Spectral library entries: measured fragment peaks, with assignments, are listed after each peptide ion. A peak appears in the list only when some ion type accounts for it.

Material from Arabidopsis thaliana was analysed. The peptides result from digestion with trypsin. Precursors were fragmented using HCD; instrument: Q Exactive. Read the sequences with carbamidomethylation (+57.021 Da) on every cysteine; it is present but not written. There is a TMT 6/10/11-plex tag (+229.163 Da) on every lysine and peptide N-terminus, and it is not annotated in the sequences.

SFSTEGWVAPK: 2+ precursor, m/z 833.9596
120.080 (4) <imm. F>
159.091 (7) <imm. W>
230.169 (77) <whole tag>
289.205 (6) <a1>
317.201 (22) <b1>
376.274 (30) <y1>
436.275 (5) <a2>
446.259 (3) <b2-H2O>
464.270 (13) <b2>
473.326 (100) <y2>
523.305 (3) <a3>
544.362 (37) <y3>
551.300 (14) <b3>
624.357 (5) <a4>
634.339 (5) <b4-H2O>
643.434 (14) <y4>
652.344 (13) <b4>
753.391 (5) <a5>
781.389 (22) <b5>
824.955 (5) <precursor-H2O 2+>
829.516 (4) <y5>
838.410 (36) <b6>
886.533 (10) <y6>
996.497 (31) <a7>
1015.574 (4) <y7>
1024.490 (40) <b7>
1095.554 (5) <a8>
1123.557 (34) <b8>
1194.595 (23) <b9>
How sure: very strong